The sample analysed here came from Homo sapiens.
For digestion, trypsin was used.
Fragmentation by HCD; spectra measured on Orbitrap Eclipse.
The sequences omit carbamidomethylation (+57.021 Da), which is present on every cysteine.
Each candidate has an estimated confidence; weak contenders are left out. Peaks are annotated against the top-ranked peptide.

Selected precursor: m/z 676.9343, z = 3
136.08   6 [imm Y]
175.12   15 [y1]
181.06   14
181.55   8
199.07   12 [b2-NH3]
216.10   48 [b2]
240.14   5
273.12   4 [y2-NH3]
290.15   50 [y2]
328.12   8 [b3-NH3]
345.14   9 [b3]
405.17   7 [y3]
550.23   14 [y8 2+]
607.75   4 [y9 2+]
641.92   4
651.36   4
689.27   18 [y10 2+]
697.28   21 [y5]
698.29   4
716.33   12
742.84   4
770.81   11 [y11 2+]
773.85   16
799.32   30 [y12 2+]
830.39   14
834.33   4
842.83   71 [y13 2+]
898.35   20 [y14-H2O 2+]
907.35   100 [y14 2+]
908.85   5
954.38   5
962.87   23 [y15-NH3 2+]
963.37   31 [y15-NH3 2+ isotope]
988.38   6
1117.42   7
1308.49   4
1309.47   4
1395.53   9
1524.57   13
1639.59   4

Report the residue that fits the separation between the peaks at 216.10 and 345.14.
Gap 129.04: glutamate (E), residue mass 129.04.

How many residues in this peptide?
Length: 16 residues.

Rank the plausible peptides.
SQESGYYDRMDYEDDR, 99%